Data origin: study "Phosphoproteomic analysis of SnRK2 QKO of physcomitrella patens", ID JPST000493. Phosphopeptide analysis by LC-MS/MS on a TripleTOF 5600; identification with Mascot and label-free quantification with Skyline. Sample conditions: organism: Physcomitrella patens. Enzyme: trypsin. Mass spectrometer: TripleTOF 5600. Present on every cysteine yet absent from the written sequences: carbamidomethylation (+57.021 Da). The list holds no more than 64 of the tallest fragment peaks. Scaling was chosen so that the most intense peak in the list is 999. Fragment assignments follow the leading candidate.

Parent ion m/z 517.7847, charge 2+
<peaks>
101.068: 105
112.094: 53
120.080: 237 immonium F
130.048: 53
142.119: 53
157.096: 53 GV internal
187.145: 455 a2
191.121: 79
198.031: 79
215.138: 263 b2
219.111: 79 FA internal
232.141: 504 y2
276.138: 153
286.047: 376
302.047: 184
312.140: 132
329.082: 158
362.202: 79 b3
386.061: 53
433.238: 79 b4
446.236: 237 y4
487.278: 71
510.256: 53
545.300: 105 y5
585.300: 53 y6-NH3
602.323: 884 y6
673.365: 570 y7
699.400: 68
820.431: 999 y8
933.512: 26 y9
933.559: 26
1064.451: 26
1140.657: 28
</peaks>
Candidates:
1. TLFAGVVDGR - confident, 99%
Modifications: none | Elemental formula: C46H75N13O14 | Monoisotopic mass: 1033.5556 Da | Intensity explained: 73% | Bonds covered: 7 of 9